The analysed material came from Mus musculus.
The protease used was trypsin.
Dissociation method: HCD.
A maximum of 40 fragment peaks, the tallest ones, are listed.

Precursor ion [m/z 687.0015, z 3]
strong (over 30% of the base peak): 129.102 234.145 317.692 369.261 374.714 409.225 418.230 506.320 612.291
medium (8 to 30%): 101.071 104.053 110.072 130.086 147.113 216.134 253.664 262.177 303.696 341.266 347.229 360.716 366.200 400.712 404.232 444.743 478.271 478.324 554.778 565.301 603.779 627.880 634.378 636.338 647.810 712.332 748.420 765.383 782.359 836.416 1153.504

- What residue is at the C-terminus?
  Lysine, K.

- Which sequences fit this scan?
  RLVHQNSASDDAEASMISK
Estimated confidence: 99%

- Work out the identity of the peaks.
  147.113 y1
234.145 y2
347.229 y3
478.271 y4
565.301 y5
636.338 y6
765.383 y7
836.416 y8
1153.504 y11
369.261 b3
506.320 b4
253.664 b4^2
634.378 b5
317.692 b5^2
748.420 b6
374.714 b6^2
418.230 b7^2
554.778 b10^2
612.291 b11^2
647.810 b12^2
712.332 b13^2
129.102 y1-18
130.086 y1-17
216.134 y2-18
366.200 b6-17^2
409.225 b7-18^2
444.743 b8-18^2
603.779 b11-17^2
782.359 b15-18^2
341.266 a3
478.324 a4
101.071 imm(Q)
104.053 imm(M)
110.072 imm(H)

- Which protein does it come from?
  Cullin-1 (Cul1, Q9WTX6), residues 473 to 491.

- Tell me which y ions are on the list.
  y1, y2, y3, y4, y5, y6, y7, y8 and y11.

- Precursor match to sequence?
  The mass error is +1.3 ppm, as the calculated m/z is 687.0006.